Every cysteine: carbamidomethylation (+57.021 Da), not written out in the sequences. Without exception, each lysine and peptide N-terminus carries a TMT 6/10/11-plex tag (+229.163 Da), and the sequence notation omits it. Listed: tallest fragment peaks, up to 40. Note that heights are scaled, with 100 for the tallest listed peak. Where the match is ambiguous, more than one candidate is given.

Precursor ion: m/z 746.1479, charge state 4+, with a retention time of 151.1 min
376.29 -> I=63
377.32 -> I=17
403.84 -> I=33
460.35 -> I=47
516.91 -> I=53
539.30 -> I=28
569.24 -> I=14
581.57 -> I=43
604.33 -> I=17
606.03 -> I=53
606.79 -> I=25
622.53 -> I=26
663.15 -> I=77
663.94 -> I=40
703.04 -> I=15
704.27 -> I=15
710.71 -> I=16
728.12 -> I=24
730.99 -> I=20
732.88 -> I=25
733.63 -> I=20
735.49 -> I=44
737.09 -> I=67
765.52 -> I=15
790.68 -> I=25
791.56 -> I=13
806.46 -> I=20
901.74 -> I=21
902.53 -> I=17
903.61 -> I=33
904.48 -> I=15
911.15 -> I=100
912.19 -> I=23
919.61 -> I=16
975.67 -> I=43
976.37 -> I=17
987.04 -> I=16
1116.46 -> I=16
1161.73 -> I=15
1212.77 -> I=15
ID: YSAAIALLEPAGSEIADDLSILYSNR
Assignment confidence: good
Also possible: -
PTMs: only the fixed ones; Molecular formula: C130[13C]4H214N31[15N]O44; Theoretical neutral mass: 2980.5596 Da; Precursor mass error: +1.0 ppm; Explained intensity: 48%; Protein match: Sperm-associated antigen 1 (SPAG1, Q07617); Observed mass: 2980.562 Da; Residues whose order the peaks leave open: Y1-A4, P10-S20, S24-R26
Marked peaks: 376.29 is y3; 377.32 is y3 13C; 403.84 is b6 2+; 460.35 is b7 2+; 516.91 is b8 2+; 539.30 is y4; 581.57 is b9 2+; 604.33 is b4-H2O; 622.53 is b4; 735.49 is b5; 765.52 is y6; 806.46 is b6; 911.15 is y17 2+; 919.61 is b7; 975.67 is y18 2+; 1161.73 is b9

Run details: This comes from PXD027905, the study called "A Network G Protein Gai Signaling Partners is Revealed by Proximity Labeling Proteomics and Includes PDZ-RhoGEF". Organism of origin: Homo sapiens. The proteins had been digested by trypsin. Spectra from Orbitrap Fusion, fragmentation method CID. Expect fragment mass errors of up to 0.5 m/z.